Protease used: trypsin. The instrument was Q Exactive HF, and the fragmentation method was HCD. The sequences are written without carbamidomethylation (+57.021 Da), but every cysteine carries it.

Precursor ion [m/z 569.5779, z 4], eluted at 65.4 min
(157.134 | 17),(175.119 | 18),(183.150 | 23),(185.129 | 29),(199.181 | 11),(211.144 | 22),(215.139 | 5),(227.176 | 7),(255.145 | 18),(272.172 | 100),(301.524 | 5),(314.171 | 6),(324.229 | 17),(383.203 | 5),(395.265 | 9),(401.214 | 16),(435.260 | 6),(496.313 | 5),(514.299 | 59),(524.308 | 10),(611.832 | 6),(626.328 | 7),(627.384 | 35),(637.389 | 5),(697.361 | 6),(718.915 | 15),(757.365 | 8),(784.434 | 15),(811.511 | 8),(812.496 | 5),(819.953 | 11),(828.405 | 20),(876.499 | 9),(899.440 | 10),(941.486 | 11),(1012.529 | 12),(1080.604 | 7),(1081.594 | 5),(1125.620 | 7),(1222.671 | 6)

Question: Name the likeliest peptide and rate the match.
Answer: LAEPLLAMSIRPGDALLLEPR
Probability correct: 99%
Runners-up: nothing close

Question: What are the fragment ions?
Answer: 272.172 y_2 | 514.299 y_4 | 627.384 y_5 | 185.129 b_2 | 183.150 int(PL-CO) | 211.144 int(PL) | 255.145 y_2-NH3 | 175.119 y_1 | 324.229 int(PLL) | 157.134 a_2 | 401.214 y_3 | 718.915 y_13^2 | 784.434 y_14^2 | 819.953 y_15^2 | 199.181 int(LL-CO) | 524.308 b_5 | 876.499 y_16^2 | 395.265 int(PLLA) | 811.511 y_7 | 227.176 int(LL) | 1080.604 y_10 | 314.171 b_3 | 496.313 a_5 | 637.389 b_6 | 383.203 y_3-H2O | 1081.594 y_20^2

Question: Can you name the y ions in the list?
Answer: y1, y2, y3, y4, y5, y7, y10, y13, y14, y15, y16 and y20.

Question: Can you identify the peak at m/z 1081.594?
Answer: The identity of the m/z 1081.594 peak is y_20^2: the last 20 residues (AEPLLAMSIRPGDALLLEPR), charge 2+.

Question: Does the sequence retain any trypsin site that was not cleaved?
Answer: Count: 0.

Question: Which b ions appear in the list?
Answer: b2, b3, b5 and b6.